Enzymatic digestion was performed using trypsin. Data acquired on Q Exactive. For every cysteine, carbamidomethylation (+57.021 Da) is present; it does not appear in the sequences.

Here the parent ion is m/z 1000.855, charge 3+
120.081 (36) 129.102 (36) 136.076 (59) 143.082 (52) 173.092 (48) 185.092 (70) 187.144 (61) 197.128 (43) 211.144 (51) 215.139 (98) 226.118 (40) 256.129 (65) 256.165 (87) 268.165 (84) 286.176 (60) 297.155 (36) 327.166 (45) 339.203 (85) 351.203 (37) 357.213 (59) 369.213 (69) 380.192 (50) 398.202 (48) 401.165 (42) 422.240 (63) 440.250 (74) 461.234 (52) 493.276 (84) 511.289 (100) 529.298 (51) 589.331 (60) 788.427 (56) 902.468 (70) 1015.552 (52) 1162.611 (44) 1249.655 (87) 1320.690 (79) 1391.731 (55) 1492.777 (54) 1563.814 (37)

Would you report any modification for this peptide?
No modification to report.

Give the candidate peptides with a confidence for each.
AALTTALTISTETYATAASFLNAQKENAK 99%

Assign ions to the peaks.
ion	m/z
imm. F	120.081
y1-H2O	129.102
imm. Y	136.076
b2	143.082
internal TA	173.092
internal LT-CO	187.144
internal LT-H2O	197.128
internal LT	215.139
b3	256.165
internal ALT-H2O	268.165
internal ALT	286.176
b4-H2O	339.203
b4	357.213
b5-H2O	440.250
y4	461.234
b6-H2O	511.289
b6	529.298
y5	589.331
y7	788.427
y8	902.468
y9	1015.552
y10	1162.611
y11	1249.655
y12	1320.690
y13	1391.731
y14	1492.777
y15	1563.814

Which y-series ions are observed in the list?
y4, y5, y7, y8, y9, y10, y11, y12, y13, y14 and y15.

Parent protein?
CAP20-virulence factor (NCU03370, V5IN93), residues 153 to 181.